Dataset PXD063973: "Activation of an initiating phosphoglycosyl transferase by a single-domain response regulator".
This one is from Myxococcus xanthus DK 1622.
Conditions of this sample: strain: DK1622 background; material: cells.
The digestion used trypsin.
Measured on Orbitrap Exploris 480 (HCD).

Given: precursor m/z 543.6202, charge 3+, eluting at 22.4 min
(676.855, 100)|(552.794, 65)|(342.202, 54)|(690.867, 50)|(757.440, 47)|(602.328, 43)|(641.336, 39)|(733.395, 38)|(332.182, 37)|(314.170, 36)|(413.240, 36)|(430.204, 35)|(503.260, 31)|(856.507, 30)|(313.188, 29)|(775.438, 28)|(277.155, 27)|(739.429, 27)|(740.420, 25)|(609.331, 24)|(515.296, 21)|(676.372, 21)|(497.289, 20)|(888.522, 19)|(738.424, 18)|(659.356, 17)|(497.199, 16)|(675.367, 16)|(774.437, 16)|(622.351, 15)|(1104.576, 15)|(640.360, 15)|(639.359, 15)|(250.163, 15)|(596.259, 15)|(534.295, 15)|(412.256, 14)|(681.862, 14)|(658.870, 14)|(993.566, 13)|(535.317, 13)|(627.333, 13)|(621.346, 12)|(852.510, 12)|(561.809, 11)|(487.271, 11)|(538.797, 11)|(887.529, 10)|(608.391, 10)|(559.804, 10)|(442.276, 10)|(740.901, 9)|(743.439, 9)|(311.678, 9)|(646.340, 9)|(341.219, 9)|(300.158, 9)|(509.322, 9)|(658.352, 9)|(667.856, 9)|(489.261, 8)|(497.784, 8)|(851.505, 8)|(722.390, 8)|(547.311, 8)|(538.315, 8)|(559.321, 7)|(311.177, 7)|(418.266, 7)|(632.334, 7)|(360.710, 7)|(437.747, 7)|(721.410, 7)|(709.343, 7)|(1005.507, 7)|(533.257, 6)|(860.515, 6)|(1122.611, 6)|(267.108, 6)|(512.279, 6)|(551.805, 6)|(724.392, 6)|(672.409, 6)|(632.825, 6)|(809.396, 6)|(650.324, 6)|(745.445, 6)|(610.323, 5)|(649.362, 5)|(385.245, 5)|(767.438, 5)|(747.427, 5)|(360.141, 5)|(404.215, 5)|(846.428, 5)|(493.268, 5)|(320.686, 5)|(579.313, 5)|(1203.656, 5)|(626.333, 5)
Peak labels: 757.440 is y7 | 856.507 is y8 +V | 993.566 is y9 +H | 497.289 is y9²⁺ | 1122.611 is y10 +E | 561.809 is y10²⁺ | 626.333 is y11²⁺ +E | 676.855 is y12²⁺ +T | 733.395 is y13²⁺ +L | 277.155 is b2 +YL | 641.336 is b11²⁺ | 690.867 is b12²⁺ +V | 342.202 is y6-NH3²⁺ | 740.420 is y7-NH3 | 667.856 is y12-H2O²⁺ | 724.392 is y13-H2O²⁺ | 632.334 is b11-H2O²⁺ | 632.825 is b11-NH3²⁺ | 681.862 is b12-H2O²⁺ | 360.141 is int. TEE | 497.199 is int. TEEH
Proposed sequence: YLTEEHVGRPVVVM (prob. 99%)
Elemental formula: C73H117N19O21S
Calculated monoisotopic mass: 1627.8392 Da